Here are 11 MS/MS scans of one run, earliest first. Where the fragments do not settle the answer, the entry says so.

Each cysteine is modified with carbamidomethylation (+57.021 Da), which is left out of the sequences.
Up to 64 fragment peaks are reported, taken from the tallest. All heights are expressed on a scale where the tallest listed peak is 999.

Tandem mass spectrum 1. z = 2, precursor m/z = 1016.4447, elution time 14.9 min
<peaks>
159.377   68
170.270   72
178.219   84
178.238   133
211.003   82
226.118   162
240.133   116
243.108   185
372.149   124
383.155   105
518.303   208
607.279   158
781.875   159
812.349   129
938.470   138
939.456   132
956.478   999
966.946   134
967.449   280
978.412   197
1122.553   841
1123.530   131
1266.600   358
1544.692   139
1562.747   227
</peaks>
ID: GGQEPAGAGSPS[Phospho]PPEDRNTK [highly likely]
Theoretical neutral mass: 2030.8695 Da
Share of listed intensity explained: 74%
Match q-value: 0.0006
Order not fixed by the main ion series: G1-Q3, P5-S10, P11-S12, P13-D16, R17-K20
Marked peaks: 226.12 = int(PAG) | 243.11 = b3 | 372.15 = b4 | 518.30 = y4 | 781.88 = y16-98(2+) | 812.35 = b10 | 938.47 = y8-18 | 939.46 = y8-17 | 956.48 = y8 | 967.45 = precursor-98(2+) | 1122.55 = y10-98 | 1266.60 = y12-98 | 1562.75 = y16-98

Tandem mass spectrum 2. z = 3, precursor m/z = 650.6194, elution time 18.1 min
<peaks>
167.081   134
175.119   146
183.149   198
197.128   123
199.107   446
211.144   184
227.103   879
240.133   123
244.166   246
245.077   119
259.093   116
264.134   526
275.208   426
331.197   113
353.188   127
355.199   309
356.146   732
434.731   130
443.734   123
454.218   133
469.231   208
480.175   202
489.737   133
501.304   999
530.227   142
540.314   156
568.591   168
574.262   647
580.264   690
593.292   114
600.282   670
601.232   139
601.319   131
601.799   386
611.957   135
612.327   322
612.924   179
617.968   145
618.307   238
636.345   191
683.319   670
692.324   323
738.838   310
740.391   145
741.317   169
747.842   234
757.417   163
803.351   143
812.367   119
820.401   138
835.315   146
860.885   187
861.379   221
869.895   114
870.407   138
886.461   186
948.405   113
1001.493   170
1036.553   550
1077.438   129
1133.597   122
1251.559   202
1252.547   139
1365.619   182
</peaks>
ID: LPEEPSS[Phospho]EDEQQPEKK [highly likely]; alternatively LPEEPS[Phospho]SEDEQQPEKK [less likely]
Theoretical neutral mass: 1948.8303 Da
Share of listed intensity explained: 38%
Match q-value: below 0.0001
Order not fixed by the main ion series: P5-E8, P13-E14
Marked peaks (top candidate): 183.15 = a2 | 211.14 = b2 | 275.21 = y2 | 355.20 = int(PEK) | 356.15 = int(PEE) | 434.73 = y7-18(2+) | 443.73 = y7(2+) | 469.23 = b4 | 501.30 = y4 | 600.28 = y10-98(2+) | 612.33 = y5-17 | 612.92 = y15(3+) | 617.97 = precursor-98(3+) | 618.31 = precursor-98(3+) M+1 | 692.32 = y12-98(2+) | 740.39 = y6-17 | 741.32 = y12(2+) | 757.42 = y6 | 869.90 = y15-98(2+) | 886.46 = y7 | 1001.49 = y8

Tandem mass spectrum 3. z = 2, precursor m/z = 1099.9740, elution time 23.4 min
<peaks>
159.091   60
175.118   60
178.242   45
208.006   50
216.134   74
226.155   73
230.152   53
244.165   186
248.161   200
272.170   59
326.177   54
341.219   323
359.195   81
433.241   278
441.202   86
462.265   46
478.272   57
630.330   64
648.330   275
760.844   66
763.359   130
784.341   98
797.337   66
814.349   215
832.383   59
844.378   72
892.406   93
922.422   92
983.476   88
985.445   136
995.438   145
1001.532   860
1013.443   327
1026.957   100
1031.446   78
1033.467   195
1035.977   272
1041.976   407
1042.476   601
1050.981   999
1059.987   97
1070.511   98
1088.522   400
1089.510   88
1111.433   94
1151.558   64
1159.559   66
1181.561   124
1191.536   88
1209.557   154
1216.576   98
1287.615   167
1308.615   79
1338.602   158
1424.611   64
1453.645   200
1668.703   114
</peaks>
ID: WAS[Phospho]SREDAGAPVEDSQGQTK [about even]; alternatively WASS[Phospho]REDAGAPVEDSQGQTK [about even]
Marked peaks (top candidate): 159.09 = immonium W | 230.15 = y2-18 | 248.16 = y2 | 359.20 = y3-17 | 433.24 = y4 | 630.33 = y6-18 | 648.33 = y6 | 763.36 = y7 | 814.35 = b7-98 | 892.41 = y8 | 922.42 = y18-98(2+) | 1013.44 = b10-98 | 1050.98 = precursor-98(2+) | 1070.51 = y10-18 | 1088.52 = y10 | 1111.43 = b10 | 1159.56 = y11 | 1209.56 = b12-98 | 1216.58 = y12 | 1287.62 = y13 | 1338.60 = b13-98 | 1453.65 = b14-98

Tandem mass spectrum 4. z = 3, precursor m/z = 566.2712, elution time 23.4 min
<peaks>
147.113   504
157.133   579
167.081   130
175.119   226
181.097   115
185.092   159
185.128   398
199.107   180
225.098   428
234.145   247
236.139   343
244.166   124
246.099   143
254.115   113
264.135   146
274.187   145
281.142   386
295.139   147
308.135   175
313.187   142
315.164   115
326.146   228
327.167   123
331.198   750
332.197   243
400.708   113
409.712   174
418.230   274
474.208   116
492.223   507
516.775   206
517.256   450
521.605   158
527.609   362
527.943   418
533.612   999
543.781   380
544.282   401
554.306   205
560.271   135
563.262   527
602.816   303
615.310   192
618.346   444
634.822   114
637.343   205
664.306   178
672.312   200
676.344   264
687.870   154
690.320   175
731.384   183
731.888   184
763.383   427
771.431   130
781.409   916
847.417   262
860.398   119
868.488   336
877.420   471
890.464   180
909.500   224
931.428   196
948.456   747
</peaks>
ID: HSTPS[Phospho]PTKYSLSPSK [almost certain]
Theoretical neutral mass: 1695.7869 Da
Share of listed intensity explained: 44%
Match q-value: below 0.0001
Order not fixed by the main ion series: H1-S2, P4-S5, P6-T7, S10-L11
Marked peaks: 147.11 = y1 | 167.08 = int(SP-18) | 181.10 = int(TP-18) | 185.09 = int(SP) | 199.11 = int(TP) | 225.10 = b2 | 234.15 = y2 | 295.14 = b6-98(2+) | 308.14 = b3-18 | 313.19 = y3-18 | 326.15 = b3 | 331.20 = y3 | 409.71 = b8-98(2+) | 418.23 = y4 | 492.22 = b5-98 | 533.61 = precursor-98(3+) | 554.31 = y10(2+) | 560.27 = precursor-18(3+) | 618.35 = y6 | 634.82 = b12-98(2+) | 637.34 = y12-98(2+) | 687.87 = y13-98(2+) | 690.32 = b7-98 | 731.38 = y14-98(2+) | 731.89 = y14-98(2+) M+1 | 781.41 = y7 | 909.50 = y8

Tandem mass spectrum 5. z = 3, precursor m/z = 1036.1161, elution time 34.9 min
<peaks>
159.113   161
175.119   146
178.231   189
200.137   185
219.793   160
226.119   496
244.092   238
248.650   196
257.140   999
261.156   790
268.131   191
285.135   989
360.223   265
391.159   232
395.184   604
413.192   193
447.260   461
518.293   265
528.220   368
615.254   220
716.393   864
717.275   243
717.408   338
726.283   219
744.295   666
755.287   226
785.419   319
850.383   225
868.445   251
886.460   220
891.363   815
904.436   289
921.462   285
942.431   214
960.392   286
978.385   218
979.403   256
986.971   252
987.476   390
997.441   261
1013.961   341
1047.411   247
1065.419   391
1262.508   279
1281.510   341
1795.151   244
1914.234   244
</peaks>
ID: HFQDSEFSSSQGEDENVAKTS[Phospho]PTASVNK [highly likely]
Theoretical neutral mass: 3105.3200 Da
Share of listed intensity explained: 62%
Order not fixed by the main ion series: H1-F2, S10-S21, P22-T23, N27-K28
Marked peaks: 200.14 = int(AK) | 244.09 = int(QD) | 257.14 = a2 | 261.16 = y2 | 285.14 = b2 | 360.22 = y3 | 391.16 = int(FQD) | 395.18 = b3-18 | 413.19 = b3 | 447.26 = y4 | 518.29 = y5 | 528.22 = b4 | 615.25 = b5 | 716.39 = y7 | 726.28 = b6-18 | 744.30 = b6 | 785.42 = y8-98 | 886.46 = y9-98 | 891.36 = b7 | 960.39 = b8-18 | 1047.41 = b9-18 | 1065.42 = b9 | 1262.51 = b11-18

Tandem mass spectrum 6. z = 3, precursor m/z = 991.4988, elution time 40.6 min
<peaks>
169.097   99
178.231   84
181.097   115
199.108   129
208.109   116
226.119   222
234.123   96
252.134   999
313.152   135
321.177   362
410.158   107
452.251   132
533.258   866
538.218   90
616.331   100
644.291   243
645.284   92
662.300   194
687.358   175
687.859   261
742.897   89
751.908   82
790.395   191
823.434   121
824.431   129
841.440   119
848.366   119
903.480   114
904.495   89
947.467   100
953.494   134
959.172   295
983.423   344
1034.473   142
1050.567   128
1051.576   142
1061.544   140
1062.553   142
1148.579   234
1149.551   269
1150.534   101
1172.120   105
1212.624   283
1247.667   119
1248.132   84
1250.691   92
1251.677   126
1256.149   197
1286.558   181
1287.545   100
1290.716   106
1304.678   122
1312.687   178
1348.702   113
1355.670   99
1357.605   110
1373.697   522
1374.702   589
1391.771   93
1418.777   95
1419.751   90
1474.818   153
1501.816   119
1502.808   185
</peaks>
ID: TPALS[Phospho]PQRPLTTQQPQSGTLKEPDSSK [about even]; alternatively T[Phospho]PALSPQRPLTTQQPQSGTLKEPDSSK [less likely]; alternatively TPALSPQRPLT[Phospho]TQQPQSGTLKEPDSSK [less likely]
Marked peaks (top candidate): 169.10 = int(PA) | 181.10 = b2-18 | 199.11 = b2 | 226.12 = int(PQ) | 252.13 = b3-18 | 313.15 = int(PQS) | 321.18 = y3 | 533.26 = y5 | 644.29 = y6-18 | 662.30 = y6 | 790.40 = y7 | 903.48 = y8 | 947.47 = b17-18(2+) | 1061.54 = y10 | 1062.55 = y10 M+1 | 1148.58 = y11 | 1355.67 = y13-18 | 1373.70 = y13 | 1374.70 = y13 M+1 | 1501.82 = b14-98 | 1502.81 = b14-98 M+1

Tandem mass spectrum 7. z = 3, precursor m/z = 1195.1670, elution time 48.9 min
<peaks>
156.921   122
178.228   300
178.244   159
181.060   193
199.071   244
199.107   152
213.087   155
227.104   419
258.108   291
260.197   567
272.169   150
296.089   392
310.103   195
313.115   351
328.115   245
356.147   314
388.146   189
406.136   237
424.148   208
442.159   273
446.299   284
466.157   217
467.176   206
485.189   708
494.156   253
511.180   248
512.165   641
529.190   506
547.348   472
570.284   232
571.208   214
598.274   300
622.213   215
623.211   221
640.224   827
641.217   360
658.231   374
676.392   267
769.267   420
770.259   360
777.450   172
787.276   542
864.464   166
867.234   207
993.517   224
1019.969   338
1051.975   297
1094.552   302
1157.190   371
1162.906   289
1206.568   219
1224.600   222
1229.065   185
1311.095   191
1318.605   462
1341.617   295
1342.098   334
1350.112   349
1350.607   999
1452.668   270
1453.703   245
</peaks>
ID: ES[Phospho]ESDQEPEEEIGM[Oxidation]TSEKNDETESTETSVLK [about even]; alternatively ESES[Phospho]DQEPEEEIGM[Oxidation]TSEKNDETESTETSVLK [less likely]
Marked peaks (top candidate): 199.07 = b2-98 | 260.20 = y2 | 328.12 = b3-98 | 356.15 = int(EPE) | 446.30 = y4 | 485.19 = int(EPEE) | 547.35 = y5 | 598.27 = int(PEEEI) | 658.23 = b6-98 | 676.39 = y6 | 777.45 = y7 | 787.28 = b7-98 | 864.46 = y8 | 867.23 = b7-18 | 993.52 = y9 | 1094.55 = y10 | 1206.57 = y11-17 | 1341.62 = y24-17(2+) | 1350.11 = y24(2+) | 1350.61 = y24(2+) M+1 | 1452.67 = y13

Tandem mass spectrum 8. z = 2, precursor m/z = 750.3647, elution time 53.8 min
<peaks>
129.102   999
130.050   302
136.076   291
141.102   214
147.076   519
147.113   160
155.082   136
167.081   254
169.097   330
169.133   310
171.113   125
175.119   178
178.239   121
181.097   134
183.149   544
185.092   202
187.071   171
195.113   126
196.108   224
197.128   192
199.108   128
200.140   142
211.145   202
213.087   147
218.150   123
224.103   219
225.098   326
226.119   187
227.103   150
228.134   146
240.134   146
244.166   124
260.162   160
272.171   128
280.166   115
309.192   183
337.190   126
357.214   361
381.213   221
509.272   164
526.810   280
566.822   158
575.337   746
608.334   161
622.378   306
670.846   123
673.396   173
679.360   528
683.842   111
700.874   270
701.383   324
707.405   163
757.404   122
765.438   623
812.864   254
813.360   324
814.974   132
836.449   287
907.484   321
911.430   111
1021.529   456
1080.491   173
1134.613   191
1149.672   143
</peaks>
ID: TS[Phospho]PLNAEVVQYAK [more likely than not]; alternatively T[Phospho]SPLNAEVVQYAK [less likely]
Marked peaks (top candidate): 129.10 = y1-18 | 136.08 = immonium Y | 147.11 = y1 | 200.14 = y2-18 | 218.15 = y2 | 381.21 = y3 | 509.27 = y4 | 608.33 = y5 | 707.41 = y6 | 836.45 = y7 | 907.48 = y8 | 1021.53 = y9 | 1134.61 = y10

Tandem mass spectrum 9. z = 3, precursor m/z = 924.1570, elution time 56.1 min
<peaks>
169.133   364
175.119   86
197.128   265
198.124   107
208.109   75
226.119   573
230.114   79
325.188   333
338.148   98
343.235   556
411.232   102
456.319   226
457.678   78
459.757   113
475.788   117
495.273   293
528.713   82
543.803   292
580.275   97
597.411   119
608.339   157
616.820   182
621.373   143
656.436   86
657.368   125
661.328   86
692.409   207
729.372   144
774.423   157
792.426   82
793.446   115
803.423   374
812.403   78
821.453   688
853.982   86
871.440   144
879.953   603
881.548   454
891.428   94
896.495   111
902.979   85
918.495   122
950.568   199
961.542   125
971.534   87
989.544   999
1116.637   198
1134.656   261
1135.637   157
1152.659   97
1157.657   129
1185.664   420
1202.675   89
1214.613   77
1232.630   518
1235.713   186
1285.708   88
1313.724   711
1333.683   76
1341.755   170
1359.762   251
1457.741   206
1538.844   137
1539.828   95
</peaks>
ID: KLLEHAEPAPVQPQPSS[Phospho]PQTVLPVK [almost certain]
Theoretical neutral mass: 2769.4466 Da
Share of listed intensity explained: 70%
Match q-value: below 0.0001
Order not fixed by the main ion series: K1-H5, P13-Q14, P15-S17, P18-Q19, T20-V21, P23-K25
Marked peaks: 169.13 = b3-18(2+) | 197.13 = int(PV) | 198.12 = int(QP-28) | 226.12 = int(QP) | 230.11 = int(QT) | 325.19 = int(PVQ) | 338.15 = int(EHA) | 343.24 = y3 | 411.23 = b7(2+) | 456.32 = y4 | 459.76 = b8(2+) | 475.79 = y9-98(2+) | 495.27 = b9(2+) | 543.80 = b10(2+) | 616.82 = y11(2+) | 621.37 = b5 | 656.44 = y6 | 657.37 = b12(2+) | 692.41 = b6 | 729.37 = y13(2+) | 821.45 = b7 | 881.55 = y8 | 950.57 = y9-98 | 961.54 = a9 | 971.53 = b9-18 | 989.54 = b9 | 1134.66 = y11-98 | 1185.66 = b11 | 1214.61 = b22(2+) | 1232.63 = y11 | 1313.72 = b12 | 1359.76 = y13-98 | 1457.74 = y13 | 1538.84 = b14

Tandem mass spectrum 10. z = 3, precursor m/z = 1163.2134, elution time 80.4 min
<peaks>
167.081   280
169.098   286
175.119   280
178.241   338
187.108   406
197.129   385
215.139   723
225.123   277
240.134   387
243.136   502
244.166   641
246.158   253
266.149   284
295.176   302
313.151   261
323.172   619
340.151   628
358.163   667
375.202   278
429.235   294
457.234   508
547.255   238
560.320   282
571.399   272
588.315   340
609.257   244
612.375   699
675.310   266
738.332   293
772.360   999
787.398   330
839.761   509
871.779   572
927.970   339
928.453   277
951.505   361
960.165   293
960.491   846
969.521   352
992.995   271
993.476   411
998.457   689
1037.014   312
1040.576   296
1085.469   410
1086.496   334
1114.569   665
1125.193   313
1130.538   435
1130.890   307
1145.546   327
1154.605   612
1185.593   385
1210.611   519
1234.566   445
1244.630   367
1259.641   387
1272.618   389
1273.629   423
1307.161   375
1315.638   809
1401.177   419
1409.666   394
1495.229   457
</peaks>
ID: SVSGASTGLSSSPLSSPRSPVFSFS[Phospho]PEPGAGDEAR [about even]; alternatively SVSGASTGLSSSPLSSPRS[Phospho]PVFSFSPEPGAGDEAR [less likely]; alternatively SVSGASTGLSSSPLSSPRSPVFS[Phospho]FSPEPGAGDEAR [less likely]
Marked peaks (top candidate): 169.10 = b2-18 | 175.12 = y1 | 187.11 = b2 | 246.16 = y2 | 313.15 = b4-18 | 375.20 = y3 | 547.26 = y5 | 675.31 = y7 | 772.36 = y8 | 993.00 = y19-98(2+) | 998.46 = y10 | 1085.47 = y20(2+) | 1130.54 = precursor-98(3+) | 1315.64 = y26-98(2+)

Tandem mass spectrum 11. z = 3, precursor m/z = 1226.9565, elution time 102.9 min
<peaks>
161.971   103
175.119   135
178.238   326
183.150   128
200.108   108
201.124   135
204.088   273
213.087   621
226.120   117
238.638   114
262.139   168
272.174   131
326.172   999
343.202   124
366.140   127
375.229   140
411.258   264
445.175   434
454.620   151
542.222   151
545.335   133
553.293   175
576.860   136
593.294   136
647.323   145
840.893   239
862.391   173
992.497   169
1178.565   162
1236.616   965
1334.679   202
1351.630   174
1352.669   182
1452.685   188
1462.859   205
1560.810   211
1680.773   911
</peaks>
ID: LIEGLKS[Phospho]PDTSLLLPDLLPMTDPFGSTSDAVIDK [more likely than not]; alternatively LIEGLKSPDTS[Phospho]LLLPDLLPMTDPFGSTSDAVIDK [less likely]; alternatively LIEGLKSPDT[Phospho]SLLLPDLLPMTDPFGSTSDAVIDK [less likely]
Marked peaks (top candidate): 201.12 = int(SL) | 213.09 = int(PD) | 262.14 = y2 | 326.17 = int(LPD) | 375.23 = y3 | 445.18 = int(PMTD) | 545.34 = y5 | 840.89 = y16(2+) | 992.50 = y10 | 1236.62 = y12 | 1334.68 = b12 | 1351.63 = y13 | 1452.69 = y14 | 1462.86 = b14-98 | 1560.81 = b14 | 1680.77 = y16

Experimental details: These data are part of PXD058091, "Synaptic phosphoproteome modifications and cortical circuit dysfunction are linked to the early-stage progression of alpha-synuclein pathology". The sample under study is from Mus musculus. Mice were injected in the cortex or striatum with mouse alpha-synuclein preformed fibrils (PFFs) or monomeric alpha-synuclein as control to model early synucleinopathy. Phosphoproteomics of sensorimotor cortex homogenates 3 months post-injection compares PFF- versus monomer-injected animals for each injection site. Protease: trypsin. Precursors were fragmented using HCD; instrument: Orbitrap Fusion Lumos.